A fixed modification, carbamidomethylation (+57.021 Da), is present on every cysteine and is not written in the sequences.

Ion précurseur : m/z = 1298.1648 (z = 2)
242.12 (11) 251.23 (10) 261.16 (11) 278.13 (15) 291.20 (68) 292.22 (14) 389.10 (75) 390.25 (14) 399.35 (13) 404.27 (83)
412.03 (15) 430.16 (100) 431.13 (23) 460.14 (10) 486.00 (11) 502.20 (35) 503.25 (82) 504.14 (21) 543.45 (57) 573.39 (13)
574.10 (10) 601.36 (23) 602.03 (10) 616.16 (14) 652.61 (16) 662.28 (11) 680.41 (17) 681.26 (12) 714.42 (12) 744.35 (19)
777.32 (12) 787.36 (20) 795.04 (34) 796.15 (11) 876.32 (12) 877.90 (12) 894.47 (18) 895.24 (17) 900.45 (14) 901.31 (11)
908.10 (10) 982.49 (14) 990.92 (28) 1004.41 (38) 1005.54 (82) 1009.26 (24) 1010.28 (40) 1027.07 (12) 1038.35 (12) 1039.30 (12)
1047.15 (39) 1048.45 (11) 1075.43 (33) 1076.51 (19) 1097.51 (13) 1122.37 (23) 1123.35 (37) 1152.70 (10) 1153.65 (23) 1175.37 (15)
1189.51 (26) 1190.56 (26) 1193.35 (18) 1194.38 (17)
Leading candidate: EYHLHDVDIANVNAPYQIVISGK (confidence 99%)
Modifications: none | Chemical formula: C117H179N31O36 | Precursor mass error: +0.8 ppm | Matched intensity: 50% | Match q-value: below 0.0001 | From protein: Polyketide biosynthesis malonyl CoA-acyl carrier protein transacylase PksC (pksC, O34825) | Order taken from the database: E1-H3, N11-V12, P15-Y16, S21-K23
Interpreted peaks:
ion	m/z
b_3	430.16
y_4	404.27
y_5	503.25
y_3	291.20
b_18^2	1047.15
y_9	1004.41
b_6	795.04
y_10	1075.43
y_11	1189.51
b_8	1009.26
b_9	1122.37
b_3+i	431.13
y_5+i	504.14
y_10+i	1076.51
y_7	744.35
b_7	894.47
b_10	1193.35
b_5	680.41
b_3-18	412.03
b_10-18	1175.37
y_6	616.16
b_6-18	777.32
b_7-18	876.32
y_19^2	1027.07
b_5-18	662.28
b_6+i	796.15

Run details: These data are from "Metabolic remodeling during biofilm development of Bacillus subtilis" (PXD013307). The material is from Bacillus subtilis subsp. subtilis NCIB 3610 = ATCC 6051 = DSM 10. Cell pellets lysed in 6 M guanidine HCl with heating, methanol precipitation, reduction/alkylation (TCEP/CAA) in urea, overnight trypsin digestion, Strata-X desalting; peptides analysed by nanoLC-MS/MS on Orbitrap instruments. Conditions of this sample: strain: NCIB 3610; material: pellicle biofilm cells; time: 28 h. The proteins had been digested by trypsin. Note that fragmentation was by HCD. The fragment scans are low resolution (about ±0.5 m/z).